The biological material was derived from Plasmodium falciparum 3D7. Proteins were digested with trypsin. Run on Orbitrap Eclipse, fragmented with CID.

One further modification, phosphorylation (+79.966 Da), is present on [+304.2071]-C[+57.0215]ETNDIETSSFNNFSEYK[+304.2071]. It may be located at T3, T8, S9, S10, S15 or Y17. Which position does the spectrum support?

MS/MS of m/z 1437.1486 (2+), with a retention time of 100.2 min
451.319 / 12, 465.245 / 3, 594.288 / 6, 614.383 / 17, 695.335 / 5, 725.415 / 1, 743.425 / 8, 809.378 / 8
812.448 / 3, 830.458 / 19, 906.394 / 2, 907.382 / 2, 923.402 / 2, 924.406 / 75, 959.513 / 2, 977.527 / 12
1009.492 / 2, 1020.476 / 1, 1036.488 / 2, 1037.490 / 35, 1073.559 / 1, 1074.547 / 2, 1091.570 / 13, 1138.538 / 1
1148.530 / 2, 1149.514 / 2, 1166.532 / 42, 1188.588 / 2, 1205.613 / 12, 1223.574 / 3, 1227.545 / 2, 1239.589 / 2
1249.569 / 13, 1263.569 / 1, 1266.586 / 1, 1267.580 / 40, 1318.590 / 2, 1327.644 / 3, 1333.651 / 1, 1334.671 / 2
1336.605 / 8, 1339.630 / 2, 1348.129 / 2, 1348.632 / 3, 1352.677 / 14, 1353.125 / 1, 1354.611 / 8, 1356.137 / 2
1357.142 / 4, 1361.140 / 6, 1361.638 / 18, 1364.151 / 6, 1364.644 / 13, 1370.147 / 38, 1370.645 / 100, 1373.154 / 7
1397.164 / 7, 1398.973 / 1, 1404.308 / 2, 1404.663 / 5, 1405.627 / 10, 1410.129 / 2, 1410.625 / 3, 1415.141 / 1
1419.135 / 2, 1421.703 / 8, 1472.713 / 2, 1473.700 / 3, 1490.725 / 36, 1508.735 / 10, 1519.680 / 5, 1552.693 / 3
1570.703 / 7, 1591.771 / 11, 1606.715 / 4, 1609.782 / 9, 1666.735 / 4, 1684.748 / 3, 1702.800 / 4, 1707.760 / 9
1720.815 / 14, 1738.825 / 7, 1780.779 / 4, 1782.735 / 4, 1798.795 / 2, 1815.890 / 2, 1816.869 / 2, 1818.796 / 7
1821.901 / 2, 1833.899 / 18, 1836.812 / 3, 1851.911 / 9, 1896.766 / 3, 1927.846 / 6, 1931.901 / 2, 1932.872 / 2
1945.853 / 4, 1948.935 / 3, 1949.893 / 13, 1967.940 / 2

The site is S10: [+304.2071]-C[+57.0215]ETNDIETSS[+79.9663]FNNFSEYK[+304.2071]. Localization to S10 is in line with b9 at 1354.611 and y9 at 1519.680; localization to S9 is not. Looking at b8 at 1267.580, b9 at 1354.611 and y9 at 1519.680, the match is with S10, not with T8. ion(s): y4 at 830.458, y6 at 1091.570 and y8 at 1352.677 | fits: S10 | does not fit: S15.

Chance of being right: 99%
Interpreted peaks: 451.319 -> y1; 465.245 -> b1; 594.288 -> b2; 614.383 -> y2; 695.335 -> b3; 725.415 -> y3-H2O; 743.425 -> y3; 809.378 -> b4; 812.448 -> y4-H2O; 830.458 -> y4; 906.394 -> b5-H2O; 907.382 -> b5-NH3; 924.406 -> b5; 959.513 -> y5-H2O; 977.527 -> y5; 1009.492 -> a6; 1037.490 -> b6; 1073.559 -> y6-H2O; 1074.547 -> y6-NH3; 1091.570 -> y6; 1138.538 -> a7; 1148.530 -> b7-H2O; 1149.514 -> b7-NH3; 1166.532 -> b7; 1188.588 -> y7-NH3; 1205.613 -> y7; 1239.589 -> a8; 1249.569 -> b8-H2O; 1267.580 -> b8; 1334.671 -> y8-H2O; 1336.605 -> b9-H2O; 1352.677 -> y8; 1354.611 -> b9; 1421.703 -> y9-H3PO4; 1508.735 -> y10-H3PO4; 1519.680 -> y9; 1570.703 -> b11-H3PO4; 1606.715 -> y10; 1609.782 -> y11-H3PO4; 1684.748 -> b12-H3PO4; 1707.760 -> y11; 1738.825 -> y12-H3PO4; 1782.735 -> b12; 1798.795 -> b13-H3PO4; 1818.796 -> y12-H2O; 1836.812 -> y12; 1851.911 -> y13-H3PO4; 1896.766 -> b13; 1932.872 -> y13-NH3; 1945.853 -> b14-H3PO4; 1949.893 -> y13